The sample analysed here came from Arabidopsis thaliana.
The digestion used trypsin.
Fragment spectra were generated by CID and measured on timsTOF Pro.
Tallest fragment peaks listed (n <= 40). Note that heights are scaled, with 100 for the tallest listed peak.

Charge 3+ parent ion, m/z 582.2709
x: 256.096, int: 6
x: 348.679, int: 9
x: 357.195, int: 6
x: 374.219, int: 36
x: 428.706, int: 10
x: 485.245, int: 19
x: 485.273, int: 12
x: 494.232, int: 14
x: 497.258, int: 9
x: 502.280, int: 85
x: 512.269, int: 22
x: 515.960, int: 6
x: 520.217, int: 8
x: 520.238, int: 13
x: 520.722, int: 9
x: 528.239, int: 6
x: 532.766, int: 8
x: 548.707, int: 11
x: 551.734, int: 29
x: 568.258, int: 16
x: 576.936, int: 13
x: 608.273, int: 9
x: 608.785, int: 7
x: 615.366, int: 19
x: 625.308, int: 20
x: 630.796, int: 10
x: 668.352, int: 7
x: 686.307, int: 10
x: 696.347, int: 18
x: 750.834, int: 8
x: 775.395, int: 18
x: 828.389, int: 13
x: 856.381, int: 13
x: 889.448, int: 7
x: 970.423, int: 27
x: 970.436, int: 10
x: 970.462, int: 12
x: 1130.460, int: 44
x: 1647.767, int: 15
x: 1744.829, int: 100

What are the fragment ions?
502.280: y5, 1130.460: b9, 374.219: y4, 970.423: b8, 625.308: b5, 485.245: y5-NH3, 615.366: y6, 775.395: y7, 696.347: b6, 1647.767: y14, 856.381: b7, 828.389: a7, 686.307: b11^2+, 348.679: b6^2+, 497.258: b4, 668.352: a6, 889.448: y8, 357.195: y4-NH3

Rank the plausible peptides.
- PDRQQAC[Carbamidomethyl]NC[Carbamidomethyl]IQGAAR	very strong, 99%

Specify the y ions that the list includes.
y4, y5, y6, y7, y8 and y14.

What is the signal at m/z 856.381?
What appears at m/z 856.381 is b7, namely the first 7 residues (PDRQQAC), charge 1+.